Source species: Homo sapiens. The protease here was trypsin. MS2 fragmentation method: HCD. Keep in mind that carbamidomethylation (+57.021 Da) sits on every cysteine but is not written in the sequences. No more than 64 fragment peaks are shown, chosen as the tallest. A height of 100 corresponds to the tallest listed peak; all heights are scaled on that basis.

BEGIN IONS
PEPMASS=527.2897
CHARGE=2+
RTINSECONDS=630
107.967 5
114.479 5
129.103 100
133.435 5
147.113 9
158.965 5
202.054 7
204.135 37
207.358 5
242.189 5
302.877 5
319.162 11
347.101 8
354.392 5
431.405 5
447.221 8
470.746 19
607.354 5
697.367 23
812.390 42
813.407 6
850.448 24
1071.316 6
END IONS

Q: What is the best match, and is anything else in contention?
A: IKDHIQN[Deamidated]GK (confidence 99%)

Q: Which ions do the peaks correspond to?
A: y1 = 147.113, y2 = 204.135, y3 = 319.162, y4 = 447.221, y6 = 697.367, y7 = 812.390, y8²⁺ = 470.746, b2 = 242.189, b5 = 607.354, b7 = 850.448, y1-H2O = 129.103

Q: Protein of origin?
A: Nucleolar RNA helicase 2 (DDX21, Q9NR30), residues 319 to 327.

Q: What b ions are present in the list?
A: b2, b5 and b7.

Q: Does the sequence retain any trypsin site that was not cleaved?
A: Uncut after K2; total 1.

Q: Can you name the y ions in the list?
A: y1, y2, y3, y4, y6, y7 and y8.